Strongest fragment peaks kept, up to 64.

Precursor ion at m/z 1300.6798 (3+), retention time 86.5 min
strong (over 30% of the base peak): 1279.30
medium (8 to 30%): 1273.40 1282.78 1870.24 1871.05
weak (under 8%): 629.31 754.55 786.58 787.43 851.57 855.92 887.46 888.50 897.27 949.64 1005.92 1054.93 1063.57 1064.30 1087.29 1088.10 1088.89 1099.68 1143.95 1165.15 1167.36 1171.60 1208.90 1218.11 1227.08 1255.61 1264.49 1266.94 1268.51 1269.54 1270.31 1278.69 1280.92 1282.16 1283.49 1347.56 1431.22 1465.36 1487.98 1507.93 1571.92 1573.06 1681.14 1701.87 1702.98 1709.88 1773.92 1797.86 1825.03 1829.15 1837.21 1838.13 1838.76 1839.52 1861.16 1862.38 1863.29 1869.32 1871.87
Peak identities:
1571.92  y10
786.58  y10 2+
1773.92  y12 +SD
887.46  y12 2+
1487.98  y20 2+
1573.06  b8
851.57  b9 2+ +E
949.64  b11 2+ +PV
1063.57  b13 2+ +LD
1465.36  b20 2+
1870.24  a11
Candidates, best first: {"[+304.2071]-TELNYK[+304.2071]NTEPVLDSDGSYFM[+15.9949]YSK[+304.2071]LR as its M+1 isotope": 0.40, "[+304.2071]-TELN[+0.9840]YK[+304.2071]NTEPVLDSDGSYFM[+15.9949]YSK[+304.2071]LR": 0.15, "[+304.2071]-TELNYK[+304.2071]N[+0.9840]TEPVLDSDGSYFM[+15.9949]YSK[+304.2071]LR": 0.10, "something unlisted": 0.35}
Measured neutral mass: 3899.018 Da (M+1 peak)

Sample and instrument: In terms of species, the sample is from Mus musculus. The sample: strain: E14 embryonic stem cells, DPY30-mAID; material: cells; extract: immunoprecipitate; mixed conditions: vehicle (DMSO) 0 h and auxin 8 h; anti-RNA polymerase II and IgG control pull-downs. The peptides result from digestion with trypsin. These are CID spectra acquired on Orbitrap Fusion Lumos. Expect fragment mass errors of up to 0.5 m/z.